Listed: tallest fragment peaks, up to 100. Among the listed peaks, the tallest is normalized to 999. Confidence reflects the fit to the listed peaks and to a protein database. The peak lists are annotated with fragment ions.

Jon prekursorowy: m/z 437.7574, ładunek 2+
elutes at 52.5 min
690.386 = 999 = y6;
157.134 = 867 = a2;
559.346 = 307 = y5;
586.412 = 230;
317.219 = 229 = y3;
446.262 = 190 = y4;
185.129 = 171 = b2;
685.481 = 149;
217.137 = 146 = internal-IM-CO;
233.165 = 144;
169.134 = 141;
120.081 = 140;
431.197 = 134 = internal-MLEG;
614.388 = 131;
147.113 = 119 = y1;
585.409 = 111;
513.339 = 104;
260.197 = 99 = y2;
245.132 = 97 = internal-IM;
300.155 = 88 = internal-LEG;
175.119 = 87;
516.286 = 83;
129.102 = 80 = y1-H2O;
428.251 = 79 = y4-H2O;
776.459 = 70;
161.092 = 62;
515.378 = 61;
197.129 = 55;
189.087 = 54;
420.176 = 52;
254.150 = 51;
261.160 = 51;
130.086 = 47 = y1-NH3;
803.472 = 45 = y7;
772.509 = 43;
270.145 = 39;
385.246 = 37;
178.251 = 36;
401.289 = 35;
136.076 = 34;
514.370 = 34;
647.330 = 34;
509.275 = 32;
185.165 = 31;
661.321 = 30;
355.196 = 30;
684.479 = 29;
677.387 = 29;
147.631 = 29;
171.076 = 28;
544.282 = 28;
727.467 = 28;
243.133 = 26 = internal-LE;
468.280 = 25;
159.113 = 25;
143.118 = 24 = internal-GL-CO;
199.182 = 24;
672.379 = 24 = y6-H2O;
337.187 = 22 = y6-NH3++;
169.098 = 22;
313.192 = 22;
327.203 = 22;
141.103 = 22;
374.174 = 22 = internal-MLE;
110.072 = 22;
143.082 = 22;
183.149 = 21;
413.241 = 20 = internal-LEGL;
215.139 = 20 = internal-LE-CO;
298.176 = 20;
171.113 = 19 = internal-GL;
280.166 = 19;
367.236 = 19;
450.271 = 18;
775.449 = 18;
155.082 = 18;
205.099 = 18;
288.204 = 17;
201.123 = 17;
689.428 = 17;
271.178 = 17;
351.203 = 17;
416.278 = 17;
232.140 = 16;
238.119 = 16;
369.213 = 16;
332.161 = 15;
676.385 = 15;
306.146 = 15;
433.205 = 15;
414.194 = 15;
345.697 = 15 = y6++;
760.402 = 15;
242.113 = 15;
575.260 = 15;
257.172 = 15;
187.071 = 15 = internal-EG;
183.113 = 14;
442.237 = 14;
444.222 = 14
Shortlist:
1. AIMLEGLK (0.99)
Mods: none | Molecular formula: C39H71N9O11S | Mass error: +1.0 ppm | Bonds covered: 7 of 7 | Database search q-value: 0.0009 | Measured neutral mass: 873.500 Da | Specificity: one end was not made by the enzyme | Order not shown by the fragments: none

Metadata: Derived from Moorella thermoacetica ATCC 39073. The sample: strain: ATCC 39073. Proteins were proteolysed with trypsin. Fragmentation was carried out by HCD, with Orbitrap Fusion Lumos as the instrument.